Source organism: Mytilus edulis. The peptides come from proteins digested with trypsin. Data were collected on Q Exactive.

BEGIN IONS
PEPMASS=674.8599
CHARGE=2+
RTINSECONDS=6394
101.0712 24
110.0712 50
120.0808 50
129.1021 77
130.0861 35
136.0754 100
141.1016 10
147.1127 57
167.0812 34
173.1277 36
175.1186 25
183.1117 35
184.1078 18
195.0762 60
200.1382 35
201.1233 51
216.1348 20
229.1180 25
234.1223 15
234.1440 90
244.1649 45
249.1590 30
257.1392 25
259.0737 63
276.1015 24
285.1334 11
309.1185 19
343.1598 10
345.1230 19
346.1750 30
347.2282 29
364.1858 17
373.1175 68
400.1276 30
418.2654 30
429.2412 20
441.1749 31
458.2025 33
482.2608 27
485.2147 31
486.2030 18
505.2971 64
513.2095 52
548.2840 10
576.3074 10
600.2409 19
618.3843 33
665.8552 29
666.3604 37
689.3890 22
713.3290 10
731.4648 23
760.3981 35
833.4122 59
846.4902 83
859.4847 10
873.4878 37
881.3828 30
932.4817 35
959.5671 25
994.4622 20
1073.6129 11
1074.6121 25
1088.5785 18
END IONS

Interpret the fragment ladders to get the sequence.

The precursor's neutral mass is 1347.705 Da, given m/z 674.8599 and charge 2+.

y fragments, read from the C-terminus, starting with one water and one proton (19.018):
y1 147.1127: +128.0949 = K
y2 234.1440: +87.0313 = S
y3 347.2282: +113.0842 = L/I
y4 418.2654: +71.0372 = A
y5 505.2971: +87.0317 = S
y6 618.3843: +113.0872 = L/I
y7 731.4648: +113.0805 = L/I
y8 846.4902: +115.0254 = D
y9 959.5671: +113.0769 = L/I
y10 1073.6129: +114.0458 = N
Delta (MH+ - last y): 275.10 = tentatively M(+15.99) + Q, order unknown

That gives <275.10>NLDLLSALSK; these steps do not settle the rest. I and L are not distinguished.

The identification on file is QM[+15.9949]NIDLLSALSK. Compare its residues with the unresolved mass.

275.10 = QM[+15.9949] (calculated 275.094)
Calculated mass 1347.707 Da; observed 1347.705 Da.

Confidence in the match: 0.99
Fragment matches: 147.1127 -> y1; 234.1440 -> y2; 347.2282 -> y3; 418.2654 -> y4; 505.2971 -> y5; 618.3843 -> y6; 731.4648 -> y7; 846.4902 -> y8; 959.5671 -> y9; 1073.6129 -> y10; 276.1015 -> b2; 129.1021 -> y1-H2O; 130.0861 -> y1-NH3; 216.1348 -> y2-H2O; 259.0737 -> b2-NH3; 373.1175 -> b3-NH3; 485.2147 -> b4-H2O; 486.2030 -> b4-NH3; 600.2409 -> b5-H2O; 713.3290 -> b6-H2O; 101.0712 -> a1; 665.8552 -> precursor-H2O(2+); 343.1598 -> internal NID; 666.3604 -> precursor-H2O(2+)+i